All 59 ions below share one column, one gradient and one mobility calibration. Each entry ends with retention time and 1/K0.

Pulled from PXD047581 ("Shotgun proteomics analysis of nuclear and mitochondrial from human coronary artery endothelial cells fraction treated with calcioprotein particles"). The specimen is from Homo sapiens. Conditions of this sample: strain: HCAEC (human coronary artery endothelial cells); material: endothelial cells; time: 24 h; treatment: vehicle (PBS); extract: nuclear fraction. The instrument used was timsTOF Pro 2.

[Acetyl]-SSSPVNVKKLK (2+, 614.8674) RT 11.5 min; 1/K0 = 0.966
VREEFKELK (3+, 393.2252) RT 9.1 min; 1/K0 = 0.746
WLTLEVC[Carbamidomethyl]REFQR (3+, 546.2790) RT 35.3 min; 1/K0 = 0.821
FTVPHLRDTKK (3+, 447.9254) RT 11.5 min; 1/K0 = 0.732
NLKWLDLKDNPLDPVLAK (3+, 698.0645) RT 44.1 min; 1/K0 = 0.934
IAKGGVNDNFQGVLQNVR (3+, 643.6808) RT 27.6 min; 1/K0 = 0.881
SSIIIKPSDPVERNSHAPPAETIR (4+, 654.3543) RT 20.3 min; 1/K0 = 0.915
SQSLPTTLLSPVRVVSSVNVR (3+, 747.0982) RT 43.5 min; 1/K0 = 0.927
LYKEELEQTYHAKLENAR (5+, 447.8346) RT 17.5 min; 1/K0 = 0.804
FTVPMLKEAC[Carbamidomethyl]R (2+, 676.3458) RT 27.0 min; 1/K0 = 0.999
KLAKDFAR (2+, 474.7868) RT 7.3 min; 1/K0 = 0.843
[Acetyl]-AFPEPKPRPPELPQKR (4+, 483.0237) RT 22.5 min; 1/K0 = 0.799
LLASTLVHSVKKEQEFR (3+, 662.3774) RT 20.7 min; 1/K0 = 0.934
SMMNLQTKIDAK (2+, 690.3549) RT 18.9 min; 1/K0 = 1.002
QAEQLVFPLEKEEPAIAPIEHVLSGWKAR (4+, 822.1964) RT 48.4 min; 1/K0 = 1.054
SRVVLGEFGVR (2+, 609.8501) RT 22.6 min; 1/K0 = 0.933
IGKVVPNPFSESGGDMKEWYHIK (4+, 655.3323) RT 34.3 min; 1/K0 = 0.927
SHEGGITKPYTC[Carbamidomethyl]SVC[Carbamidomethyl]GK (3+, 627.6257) RT 9.8 min; 1/K0 = 0.916
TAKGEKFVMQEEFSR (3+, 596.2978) RT 16.3 min; 1/K0 = 0.882
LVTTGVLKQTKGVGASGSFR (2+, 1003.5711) RT 20.0 min; 1/K0 = 1.234
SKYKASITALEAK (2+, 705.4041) RT 11.7 min; 1/K0 = 0.982
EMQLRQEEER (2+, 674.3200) RT 8.7 min; 1/K0 = 0.959
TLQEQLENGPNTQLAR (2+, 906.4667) RT 24.4 min; 1/K0 = 1.083
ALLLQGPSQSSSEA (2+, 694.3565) RT 28.8 min; 1/K0 = 0.982
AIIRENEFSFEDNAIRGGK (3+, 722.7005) RT 26.9 min; 1/K0 = 0.951
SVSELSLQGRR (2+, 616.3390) RT 12.0 min; 1/K0 = 0.936
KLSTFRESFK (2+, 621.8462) RT 11.2 min; 1/K0 = 0.933
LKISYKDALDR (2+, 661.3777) RT 17.2 min; 1/K0 = 0.978
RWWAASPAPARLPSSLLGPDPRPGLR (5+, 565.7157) RT 37.5 min; 1/K0 = 0.820
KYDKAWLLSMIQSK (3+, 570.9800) RT 36.4 min; 1/K0 = 0.811
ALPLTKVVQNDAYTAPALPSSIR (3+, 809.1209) RT 40.3 min; 1/K0 = 1.063
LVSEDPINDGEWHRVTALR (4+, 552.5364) RT 30.4 min; 1/K0 = 0.847
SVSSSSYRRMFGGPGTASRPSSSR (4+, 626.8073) RT 12.4 min; 1/K0 = 0.917
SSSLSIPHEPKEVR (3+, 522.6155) RT 14.2 min; 1/K0 = 0.870
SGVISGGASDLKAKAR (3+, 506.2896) RT 10.4 min; 1/K0 = 0.836
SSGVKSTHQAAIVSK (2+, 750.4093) RT 7.2 min; 1/K0 = 1.068
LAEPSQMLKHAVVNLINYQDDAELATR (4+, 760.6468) RT 45.4 min; 1/K0 = 0.864
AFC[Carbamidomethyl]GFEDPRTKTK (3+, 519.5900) RT 13.4 min; 1/K0 = 0.786
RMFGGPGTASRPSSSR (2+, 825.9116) RT 8.2 min; 1/K0 = 1.051
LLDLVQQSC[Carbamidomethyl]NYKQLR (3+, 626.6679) RT 28.1 min; 1/K0 = 0.896
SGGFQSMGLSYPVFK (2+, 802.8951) RT 41.7 min; 1/K0 = 1.042
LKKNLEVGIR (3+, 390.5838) RT 10.0 min; 1/K0 = 0.766
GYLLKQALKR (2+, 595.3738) RT 12.2 min; 1/K0 = 0.947
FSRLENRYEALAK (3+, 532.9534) RT 14.6 min; 1/K0 = 0.809
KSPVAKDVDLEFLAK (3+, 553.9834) RT 26.2 min; 1/K0 = 0.870
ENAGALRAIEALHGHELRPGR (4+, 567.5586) RT 21.8 min; 1/K0 = 0.864
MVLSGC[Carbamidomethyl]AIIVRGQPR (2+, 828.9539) RT 25.5 min; 1/K0 = 1.122
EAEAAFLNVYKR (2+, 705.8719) RT 24.3 min; 1/K0 = 1.036
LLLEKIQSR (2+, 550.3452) RT 17.6 min; 1/K0 = 0.913
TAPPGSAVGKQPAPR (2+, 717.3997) RT 8.6 min; 1/K0 = 0.992
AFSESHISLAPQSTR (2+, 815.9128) RT 19.0 min; 1/K0 = 1.083
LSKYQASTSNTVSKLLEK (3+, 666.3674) RT 20.2 min; 1/K0 = 0.959
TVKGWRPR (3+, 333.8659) RT 7.4 min; 1/K0 = 0.687
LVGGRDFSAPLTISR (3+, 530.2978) RT 28.3 min; 1/K0 = 0.754
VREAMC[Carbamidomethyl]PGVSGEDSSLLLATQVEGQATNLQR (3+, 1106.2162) RT 39.8 min; 1/K0 = 1.083
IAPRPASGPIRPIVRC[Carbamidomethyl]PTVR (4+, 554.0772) RT 17.6 min; 1/K0 = 0.917
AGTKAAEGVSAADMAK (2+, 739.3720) RT 10.1 min; 1/K0 = 1.011
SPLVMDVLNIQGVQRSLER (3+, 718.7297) RT 44.6 min; 1/K0 = 0.920
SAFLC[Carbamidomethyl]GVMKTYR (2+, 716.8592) RT 26.1 min; 1/K0 = 1.015